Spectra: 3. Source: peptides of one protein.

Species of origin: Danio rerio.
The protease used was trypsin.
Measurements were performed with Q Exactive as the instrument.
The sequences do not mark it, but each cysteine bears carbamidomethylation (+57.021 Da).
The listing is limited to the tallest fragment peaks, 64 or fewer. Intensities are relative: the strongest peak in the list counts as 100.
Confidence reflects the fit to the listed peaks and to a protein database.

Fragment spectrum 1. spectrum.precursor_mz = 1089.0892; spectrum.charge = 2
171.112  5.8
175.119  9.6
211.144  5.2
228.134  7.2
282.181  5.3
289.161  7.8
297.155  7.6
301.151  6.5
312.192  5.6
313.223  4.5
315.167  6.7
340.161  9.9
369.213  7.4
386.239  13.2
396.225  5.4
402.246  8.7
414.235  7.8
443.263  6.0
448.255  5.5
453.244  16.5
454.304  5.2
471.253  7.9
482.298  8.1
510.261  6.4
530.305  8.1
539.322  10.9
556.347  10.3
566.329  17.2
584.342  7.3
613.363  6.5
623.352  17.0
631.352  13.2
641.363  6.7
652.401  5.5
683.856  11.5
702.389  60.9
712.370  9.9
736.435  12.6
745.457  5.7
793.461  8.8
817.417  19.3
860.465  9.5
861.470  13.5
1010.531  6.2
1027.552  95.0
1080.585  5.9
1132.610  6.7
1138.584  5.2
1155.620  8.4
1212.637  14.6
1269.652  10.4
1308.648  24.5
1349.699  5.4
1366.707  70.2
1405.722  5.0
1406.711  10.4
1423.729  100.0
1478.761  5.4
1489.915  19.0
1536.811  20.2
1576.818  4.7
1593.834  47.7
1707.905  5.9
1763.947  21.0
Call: GLSGVGLGLGPGGQPIDATQLNR, probability 99%
What each peak is: y1 175.119; y2 289.161; y3 402.246; y4 530.305; y5 631.352; y6 702.389; y7 817.417; y9 1027.552; y10 1155.620; y11 1212.637; y12 1269.652; y13 1366.707; y13++ 683.856; y14 1423.729; y14++ 712.370; y15 1536.811; y16 1593.834; y18 1763.947; b2 171.112; b4 315.167; b5 414.235; b6 471.253; b7 584.342; b8 641.363; y9-NH3 1010.531; y10-NH3 1138.584; y14-H2O 1405.722; y14-NH3 1406.711; y16-NH3 1576.818; b4-H2O 297.155; b5-H2O 396.225; b6-H2O 453.244; b7-H2O 566.329; b8-H2O 623.352; b9-H2O 736.435; b10-H2O 793.461; b14-H2O 1132.610; a5 386.239; a6 443.263; a7 556.347; a8 613.363; precursor-NH3++ 1080.585; PI internal 211.144; LN internal 228.134; ATQ internal 301.151; PGGQ internal 340.161

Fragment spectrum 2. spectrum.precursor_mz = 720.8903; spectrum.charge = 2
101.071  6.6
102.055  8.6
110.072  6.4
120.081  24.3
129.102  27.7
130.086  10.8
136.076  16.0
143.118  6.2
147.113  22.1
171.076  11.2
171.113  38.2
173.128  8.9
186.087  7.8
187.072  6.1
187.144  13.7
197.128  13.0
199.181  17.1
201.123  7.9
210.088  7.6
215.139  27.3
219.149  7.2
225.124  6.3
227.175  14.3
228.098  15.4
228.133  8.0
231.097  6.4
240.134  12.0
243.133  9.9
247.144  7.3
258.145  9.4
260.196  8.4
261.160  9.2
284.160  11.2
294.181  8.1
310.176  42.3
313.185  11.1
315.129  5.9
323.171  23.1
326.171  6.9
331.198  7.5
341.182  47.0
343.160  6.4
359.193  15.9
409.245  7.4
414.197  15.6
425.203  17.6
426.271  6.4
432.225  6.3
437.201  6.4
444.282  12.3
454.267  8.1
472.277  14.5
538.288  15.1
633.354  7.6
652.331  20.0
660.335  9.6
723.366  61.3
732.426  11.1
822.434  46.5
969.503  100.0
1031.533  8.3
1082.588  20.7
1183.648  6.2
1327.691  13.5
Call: IGSTIFVANLDYK, probability 99%
What each peak is: y1 147.113; y2 310.176; y3 425.203; y4 538.288; y5 652.331; y6 723.366; y7 822.434; y8 969.503; y9 1082.588; y12 1327.691; b2 171.113; b3 258.145; b4 359.193; b5 472.277; y1-H2O 129.102; y1-NH3 130.086; b3-H2O 240.134; b4-H2O 341.182; b5-H2O 454.267; a2 143.118; a4 331.198; a5 444.282; AN internal 186.087; TI-CO internal 187.144; TI-H2O internal 197.128; TI internal 215.139; FV-CO internal 219.149; NL internal 228.133; FV internal 247.144; IF internal 261.160; NLD internal 343.160; ANLD internal 414.197; FVAN internal 432.225; immonium F 120.081; immonium Y 136.076

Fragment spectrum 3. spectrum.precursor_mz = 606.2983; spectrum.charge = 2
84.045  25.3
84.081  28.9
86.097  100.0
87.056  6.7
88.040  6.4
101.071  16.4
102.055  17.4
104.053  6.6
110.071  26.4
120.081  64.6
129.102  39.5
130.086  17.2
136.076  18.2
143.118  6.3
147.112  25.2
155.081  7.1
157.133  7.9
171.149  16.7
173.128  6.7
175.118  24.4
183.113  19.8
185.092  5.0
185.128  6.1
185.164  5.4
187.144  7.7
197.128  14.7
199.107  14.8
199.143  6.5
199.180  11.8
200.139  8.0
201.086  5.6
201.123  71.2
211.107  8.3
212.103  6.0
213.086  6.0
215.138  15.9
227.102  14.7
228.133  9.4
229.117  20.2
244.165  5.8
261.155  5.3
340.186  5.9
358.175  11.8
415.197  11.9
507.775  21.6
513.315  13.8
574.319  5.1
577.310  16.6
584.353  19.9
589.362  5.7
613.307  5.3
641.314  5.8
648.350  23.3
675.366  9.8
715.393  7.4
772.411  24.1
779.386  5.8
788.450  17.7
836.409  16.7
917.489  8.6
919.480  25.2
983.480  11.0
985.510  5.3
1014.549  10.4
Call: EVFGMAGM(ox)VVR, probability 99%
What each peak is: y1 175.118; y5 577.310; y6 648.350; y7 779.386; y8 836.409; y9 983.480; b2 229.117; y5-CH4SO 513.315; y6-CH4SO 584.353; y7-CH4SO 715.393; y8-CH4SO 772.411; y9-CH4SO 919.480; b2-H2O 211.107; b3-H2O 358.175; b4-H2O 415.197; a1 102.055; a2 201.123; immonium E-H2O 84.045; immonium M 104.053; immonium F 120.081

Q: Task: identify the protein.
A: Heterogeneous nuclear ribonucleoprotein M (hnrnpm, F1R2E0).

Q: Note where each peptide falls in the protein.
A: IGSTIFVANLDYK (231-243), EVFGMAGMVVR (251-261), GLSGVGLGLGPGGQPIDATQLNR (329-351).

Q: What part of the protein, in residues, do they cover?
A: Of the 715 residues in the protein, the peptides cover 47, or 7%.